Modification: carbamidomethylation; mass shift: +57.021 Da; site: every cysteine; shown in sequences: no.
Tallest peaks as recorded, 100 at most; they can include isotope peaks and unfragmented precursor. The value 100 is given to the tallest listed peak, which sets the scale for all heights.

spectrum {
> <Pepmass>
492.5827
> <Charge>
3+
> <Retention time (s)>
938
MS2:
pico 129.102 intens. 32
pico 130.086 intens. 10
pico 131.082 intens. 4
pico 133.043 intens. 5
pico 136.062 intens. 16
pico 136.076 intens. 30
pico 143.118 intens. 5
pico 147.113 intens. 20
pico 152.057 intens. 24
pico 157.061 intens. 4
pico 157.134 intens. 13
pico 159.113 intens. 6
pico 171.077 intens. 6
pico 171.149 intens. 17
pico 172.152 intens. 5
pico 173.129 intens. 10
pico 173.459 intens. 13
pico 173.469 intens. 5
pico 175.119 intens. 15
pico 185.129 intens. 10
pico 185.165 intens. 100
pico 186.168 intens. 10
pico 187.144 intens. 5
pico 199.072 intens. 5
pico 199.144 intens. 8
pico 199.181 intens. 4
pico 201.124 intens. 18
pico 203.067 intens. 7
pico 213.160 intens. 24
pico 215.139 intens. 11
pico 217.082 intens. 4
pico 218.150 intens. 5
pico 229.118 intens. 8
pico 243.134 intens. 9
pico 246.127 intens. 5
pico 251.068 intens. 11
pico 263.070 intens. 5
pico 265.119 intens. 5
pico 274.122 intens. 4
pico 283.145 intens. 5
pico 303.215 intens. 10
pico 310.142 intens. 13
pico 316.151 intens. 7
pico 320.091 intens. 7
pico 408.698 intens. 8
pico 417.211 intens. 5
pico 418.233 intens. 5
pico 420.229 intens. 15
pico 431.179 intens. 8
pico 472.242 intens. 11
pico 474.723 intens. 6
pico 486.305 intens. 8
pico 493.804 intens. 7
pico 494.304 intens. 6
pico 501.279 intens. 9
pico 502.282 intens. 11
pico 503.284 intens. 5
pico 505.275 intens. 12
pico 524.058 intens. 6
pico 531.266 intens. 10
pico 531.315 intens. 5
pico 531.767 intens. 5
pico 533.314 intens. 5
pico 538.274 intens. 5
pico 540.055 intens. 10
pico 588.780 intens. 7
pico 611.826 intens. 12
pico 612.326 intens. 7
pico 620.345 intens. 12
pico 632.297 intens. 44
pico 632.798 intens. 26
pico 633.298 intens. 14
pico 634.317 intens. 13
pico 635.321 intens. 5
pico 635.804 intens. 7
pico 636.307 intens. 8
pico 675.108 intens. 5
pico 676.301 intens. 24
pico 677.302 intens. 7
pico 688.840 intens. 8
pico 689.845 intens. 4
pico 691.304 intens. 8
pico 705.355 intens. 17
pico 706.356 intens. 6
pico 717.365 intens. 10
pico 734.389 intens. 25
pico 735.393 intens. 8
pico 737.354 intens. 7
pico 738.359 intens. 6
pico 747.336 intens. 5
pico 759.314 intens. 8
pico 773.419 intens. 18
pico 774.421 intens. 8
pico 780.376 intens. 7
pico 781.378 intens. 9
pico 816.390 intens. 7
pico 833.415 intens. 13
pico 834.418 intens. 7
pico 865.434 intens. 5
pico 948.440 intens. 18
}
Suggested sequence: VISDLDQAESDRK
Reliability: 99%
Modified residues: none
Chemical formula: C60H102N18O25
Matched intensity: 41%
Bonds covered: 11 of 12
Assignments: 129.10 y1-H2O, 130.09 y1-NH3, 147.11 y1, 185.17 a2, 186.17 a2 13C, 213.16 b2, 303.22 y2, 316.15 int ISD, 408.70 y7-NH3 2+, 417.21 y7 2+, 431.18 int SDLD, 474.72 y8 2+, 505.28 y4, 531.27 y9 2+, 531.77 y9 2+ 13C, 588.78 y10 2+, 632.30 y11 2+, 632.80 y11 2+ 13C, 633.30 y11 2+ 13C2, 634.32 y5, 635.32 y5 13C, 688.84 y12 2+, 705.36 y6, 706.36 y6 13C, 816.39 y7-NH3, 833.42 y7, 834.42 y7 13C, 948.44 y8

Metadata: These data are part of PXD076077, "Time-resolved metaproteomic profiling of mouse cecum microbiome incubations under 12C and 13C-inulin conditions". Mouse cecal microbial communities were incubated anaerobically in diluted medium with inulin, either unlabeled or uniformly 13C-labeled, to trace substrate assimilation into proteins by proteomic stable isotope probing. Samples were taken over a 24-hour time course (0–24 h) with biological replicates and analysed by label-free metaproteomics. Cleaved with trypsin. Instrument = Orbitrap Fusion; fragmentation = HCD.